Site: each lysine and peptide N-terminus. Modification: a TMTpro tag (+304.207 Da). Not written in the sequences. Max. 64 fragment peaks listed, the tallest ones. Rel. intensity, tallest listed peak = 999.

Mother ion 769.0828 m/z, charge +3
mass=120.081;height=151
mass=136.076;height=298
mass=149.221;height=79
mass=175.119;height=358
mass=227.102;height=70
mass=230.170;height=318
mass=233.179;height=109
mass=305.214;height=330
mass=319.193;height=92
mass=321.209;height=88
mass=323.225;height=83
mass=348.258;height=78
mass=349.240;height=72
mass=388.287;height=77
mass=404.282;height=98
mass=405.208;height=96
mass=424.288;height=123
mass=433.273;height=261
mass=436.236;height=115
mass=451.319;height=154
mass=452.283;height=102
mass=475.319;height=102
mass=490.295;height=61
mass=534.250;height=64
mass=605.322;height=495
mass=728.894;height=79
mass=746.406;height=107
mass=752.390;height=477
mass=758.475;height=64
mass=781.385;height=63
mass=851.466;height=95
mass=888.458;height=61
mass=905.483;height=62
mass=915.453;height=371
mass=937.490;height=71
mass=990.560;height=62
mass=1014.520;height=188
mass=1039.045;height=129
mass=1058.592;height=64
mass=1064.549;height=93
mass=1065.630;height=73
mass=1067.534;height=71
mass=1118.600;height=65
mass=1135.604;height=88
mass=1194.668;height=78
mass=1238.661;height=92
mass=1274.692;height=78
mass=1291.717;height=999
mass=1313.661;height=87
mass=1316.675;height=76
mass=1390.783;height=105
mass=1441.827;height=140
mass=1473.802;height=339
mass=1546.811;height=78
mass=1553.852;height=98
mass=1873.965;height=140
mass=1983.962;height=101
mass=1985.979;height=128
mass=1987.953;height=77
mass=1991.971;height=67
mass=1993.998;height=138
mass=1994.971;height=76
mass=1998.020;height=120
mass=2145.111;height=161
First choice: QGDFYVPEVKETER (prob. 99%)
Elemental formula: C91[13C]14H163N21[15N]4O32
Theoretical neutral mass: 2304.2247 Da
Bond coverage: 11 of 13
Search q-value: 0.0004
Neutral mass: 2304.227 Da
Labelled peaks:
mz,ion
175.119,y1+
405.208,y3+
534.250,y4+
1065.630,y6+
1194.668,y7+
1291.717,y8+
1390.783,y9+
1553.852,y10+
433.273,b1+
490.295,b2+
605.322,b3+
752.390,b4+
915.453,b5+
1014.520,b6+
1274.692,y8-NH3+
227.102,int(PE)
758.475,int(PEVK)
120.081,Imm-F
136.076,Imm-Y
305.214,intact tag

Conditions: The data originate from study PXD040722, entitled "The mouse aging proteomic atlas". Origin (species): Mus musculus. Protease for the digest: trypsin. Source instrument: Orbitrap Fusion Lumos.